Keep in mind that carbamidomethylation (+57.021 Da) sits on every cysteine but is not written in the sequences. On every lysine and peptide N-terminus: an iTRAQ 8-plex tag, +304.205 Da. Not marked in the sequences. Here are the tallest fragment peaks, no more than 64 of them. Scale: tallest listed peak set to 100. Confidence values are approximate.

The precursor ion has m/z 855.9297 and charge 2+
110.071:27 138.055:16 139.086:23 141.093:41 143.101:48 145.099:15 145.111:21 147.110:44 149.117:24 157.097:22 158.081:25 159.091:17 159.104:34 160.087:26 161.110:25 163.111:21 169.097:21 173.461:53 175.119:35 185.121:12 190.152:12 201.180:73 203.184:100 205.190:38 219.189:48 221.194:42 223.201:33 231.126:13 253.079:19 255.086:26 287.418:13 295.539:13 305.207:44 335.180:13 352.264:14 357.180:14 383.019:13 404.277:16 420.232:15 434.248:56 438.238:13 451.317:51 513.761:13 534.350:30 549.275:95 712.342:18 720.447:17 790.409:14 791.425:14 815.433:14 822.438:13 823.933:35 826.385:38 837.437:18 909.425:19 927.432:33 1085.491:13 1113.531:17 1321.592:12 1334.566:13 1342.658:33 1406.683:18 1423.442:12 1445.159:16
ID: EDYNTWM(+15.99)K, 0.99
Elemental formula: C62[13C]14H115N17[15N]2O23S
Calculated monoisotopic mass: 1709.8544 Da
Precursor mass error: -5.6 ppm
Matched intensity: 23%
Backbone bonds with an ion: 6 of 7
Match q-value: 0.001
What each peak is:
110.071 27 none
138.055 16 none
139.086 23 none
141.093 41 none
143.101 48 none
145.099 15 none
145.111 21 none
147.110 44 none
149.117 24 none
157.097 22 none
158.081 25 none
159.091 17 immonium W
159.104 34 none
160.087 26 none
161.110 25 none
163.111 21 none
169.097 21 none
173.461 53 none
175.119 35 none
185.121 12 none
190.152 12 none
201.180 73 none
203.184 100 none
205.190 38 none
219.189 48 none
221.194 42 none
223.201 33 none
231.126 13 none
253.079 19 none
255.086 26 none
287.418 13 none
295.539 13 none
305.207 44 none
335.180 13 none
352.264 14 none
357.180 14 none
383.019 13 none
404.277 16 none
420.232 15 none
434.248 56 b(1)
438.238 13 none
451.317 51 y(1)
513.761 13 none
534.350 30 y(2)-CH4SO
549.275 95 b(2)
712.342 18 b(3)
720.447 17 none
790.409 14 none
791.425 14 none
815.433 14 none
822.438 13 none
823.933 35 prec-CH4SO^2
826.385 38 b(4)
837.437 18 none
909.425 19 b(5)-H2O
927.432 33 b(5)
1085.491 13 none
1113.531 17 none
1321.592 12 none
1334.566 13 none
1342.658 33 none
1406.683 18 none
1423.442 12 none
1445.159 16 none

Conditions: Sample source (organism): Sus scrofa domesticus. Muscle lysed in SDS/urea buffer with PMSF, reduced with TCEP, alkylated with iodoacetamide, trypsin digested, iTRAQ 8-plex labelled, pooled and fractionated; nano-LC-MS/MS on an Orbitrap instrument. Conditions of this sample: run type: fraction series; strain: Duroc x Landrace x Large White crossbred; material: longissimus dorsi skeletal muscle; multiplexed diets: control (1.31% lysine), lysine deficiency (0.83% lysine), lysine rescue, pooled reference; fraction: 10. The protease here was trypsin. The mass spectrometer used was Orbitrap Fusion, with HCD as the fragmentation method.